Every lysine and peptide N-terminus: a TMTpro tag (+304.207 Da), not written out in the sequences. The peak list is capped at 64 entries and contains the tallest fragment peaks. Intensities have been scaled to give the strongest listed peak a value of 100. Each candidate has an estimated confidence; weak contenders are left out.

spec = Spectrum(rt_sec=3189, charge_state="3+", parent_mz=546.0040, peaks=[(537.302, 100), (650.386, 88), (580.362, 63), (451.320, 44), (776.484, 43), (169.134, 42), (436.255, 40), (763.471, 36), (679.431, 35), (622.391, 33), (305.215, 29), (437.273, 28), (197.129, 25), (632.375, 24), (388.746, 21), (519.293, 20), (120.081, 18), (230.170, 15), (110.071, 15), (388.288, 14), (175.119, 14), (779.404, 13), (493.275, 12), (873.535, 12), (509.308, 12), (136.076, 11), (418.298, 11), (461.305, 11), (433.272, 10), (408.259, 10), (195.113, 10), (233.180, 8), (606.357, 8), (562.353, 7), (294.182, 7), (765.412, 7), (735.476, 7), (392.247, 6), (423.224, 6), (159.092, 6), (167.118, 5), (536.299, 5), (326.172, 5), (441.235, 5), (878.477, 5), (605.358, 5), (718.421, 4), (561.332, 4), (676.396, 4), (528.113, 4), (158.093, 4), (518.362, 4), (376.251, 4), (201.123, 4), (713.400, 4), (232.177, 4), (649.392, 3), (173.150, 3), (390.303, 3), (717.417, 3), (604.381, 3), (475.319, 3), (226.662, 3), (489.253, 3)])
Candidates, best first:
- MTILPPVEK (99%)
Mods: only the fixed ones; Chemical formula: C63[13C]14H132N12[15N]4O19S; Monoisotopic mass: 1634.9926 Da; Precursor mass error: -1.5 ppm; Share of listed intensity explained: 74%; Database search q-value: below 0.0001; Protein match: Alanine aminotransferase 2 (GPT2, Q8TD30); Order taken from the database: none
Explained peaks: internal-PP-CO = 167.12, internal-PV-CO = 169.13, internal-PP = 195.11, internal-PV = 197.13, internal-PPV = 294.18, whole tag = 305.22, internal-PVE = 326.17, y4^2 = 388.75, a1 = 408.26, internal-PPVE = 423.22, b1 = 436.26, y5^2 = 437.27, y1 = 451.32, a2 = 509.31, b2-H2O = 519.29, b2 = 537.30, y2-H2O = 562.35, y2 = 580.36, a3 = 622.39, b3-H2O = 632.38, b3 = 650.39, y3 = 679.43, a4 = 735.48, b4 = 763.47, y4 = 776.48, y5 = 873.54

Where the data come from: Biological source: Homo sapiens. Recorded for this sample: strain: LNCaP; material: nuclear lysate. Enzyme: trypsin. Acquisition: HCD on Orbitrap Exploris 480.